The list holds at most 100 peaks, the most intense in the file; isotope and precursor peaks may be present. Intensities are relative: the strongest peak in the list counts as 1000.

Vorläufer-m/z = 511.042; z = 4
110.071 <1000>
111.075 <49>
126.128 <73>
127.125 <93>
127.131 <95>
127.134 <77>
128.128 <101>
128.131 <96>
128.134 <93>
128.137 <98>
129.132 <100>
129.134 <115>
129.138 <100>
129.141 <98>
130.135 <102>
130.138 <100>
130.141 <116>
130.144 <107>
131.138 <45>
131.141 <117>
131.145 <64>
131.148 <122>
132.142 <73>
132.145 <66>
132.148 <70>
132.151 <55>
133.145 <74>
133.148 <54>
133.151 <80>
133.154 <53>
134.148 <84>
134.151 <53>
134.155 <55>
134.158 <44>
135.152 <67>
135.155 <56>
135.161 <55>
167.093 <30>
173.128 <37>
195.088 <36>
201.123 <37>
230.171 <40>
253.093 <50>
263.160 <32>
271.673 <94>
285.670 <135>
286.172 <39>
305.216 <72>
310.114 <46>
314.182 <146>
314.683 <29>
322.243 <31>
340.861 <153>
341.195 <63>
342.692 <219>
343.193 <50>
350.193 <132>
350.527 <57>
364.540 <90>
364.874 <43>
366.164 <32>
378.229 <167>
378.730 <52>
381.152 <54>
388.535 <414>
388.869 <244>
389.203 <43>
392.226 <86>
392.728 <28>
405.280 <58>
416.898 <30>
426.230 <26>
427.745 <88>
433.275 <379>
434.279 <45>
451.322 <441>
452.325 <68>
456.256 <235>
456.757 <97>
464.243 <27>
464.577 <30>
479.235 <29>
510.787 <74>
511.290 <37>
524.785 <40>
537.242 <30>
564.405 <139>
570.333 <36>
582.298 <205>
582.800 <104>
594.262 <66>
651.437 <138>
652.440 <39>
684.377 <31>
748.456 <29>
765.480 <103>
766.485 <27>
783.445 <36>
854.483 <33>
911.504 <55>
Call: [TMTpro]-QHGGVAGHDLNSLK[TMTpro]
Estimated confidence: 99%
Other contenders: -
Intensity explained: 89%; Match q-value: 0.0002; Protein: Protein FAM200C (FAM200C, Q8IZ13); Residues: 54-67; Precursor neutral mass: 2040.139 Da; Order not shown by the fragments: none
Explained peaks: 110.071 imm H, 111.075 imm H isotope, 126.128 tag reporter, 127.125 tag reporter, 127.131 tag reporter, 127.134 tag reporter, 128.128 tag reporter, 128.131 tag reporter, 128.134 tag reporter, 128.137 tag reporter, 129.132 tag reporter, 129.134 tag reporter, 129.138 tag reporter, 129.141 tag reporter, 130.135 tag reporter, 130.138 tag reporter, 130.141 tag reporter, 130.144 tag reporter, 131.138 tag reporter, 131.141 tag reporter, 131.145 tag reporter, 131.148 tag reporter, 132.142 tag reporter, 132.145 tag reporter, 132.148 tag reporter, 132.151 tag reporter, 133.145 tag reporter, 133.148 tag reporter, 133.151 tag reporter, 133.154 tag reporter, 134.148 tag reporter, 134.151 tag reporter, 134.155 tag reporter, 134.158 tag reporter, 135.152 tag reporter, 135.155 tag reporter, 135.161 tag reporter, 167.093 HG-CO internal, 173.128 SL-CO internal, 195.088 HG internal, 201.123 SL internal, 253.093 HD internal, 285.670 b2++, 286.172 b2++ isotope, 305.216 whole tag, 310.114 GHD internal, 314.182 b3++, 314.683 b3++ isotope, 342.692 b4++, 343.193 b4++ isotope, 350.193 b8+++, 350.527 b8+++ isotope, 381.152 AGHD internal, 388.535 b9+++, 388.869 b9+++ isotope, 389.203 b9+++ 2nd isotope, 392.226 b5++, 392.728 b5++ isotope, 405.280 a1, 426.230 b10+++, 427.745 b6++, 433.275 b1, 434.279 b1 isotope, 451.322 y1, 452.325 y1 isotope, 456.256 b7++, 456.757 b7++ isotope, 464.243 b11+++, 464.577 b11+++ isotope, 524.785 b8++, 564.405 y2, 570.333 b2, 582.298 b9++, 582.800 b9++ isotope, 651.437 y3, 652.440 y3 isotope, 684.377 b4, 748.456 y4-NH3, 765.480 y4, 766.485 y4 isotope, 783.445 b5, 854.483 b6, 911.504 b7

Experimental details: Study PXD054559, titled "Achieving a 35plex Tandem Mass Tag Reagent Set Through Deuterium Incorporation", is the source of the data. Sample origin: Homo sapiens. Conditions of this sample: material: cells. The digest was prepared with trypsin. Frag. method: HCD.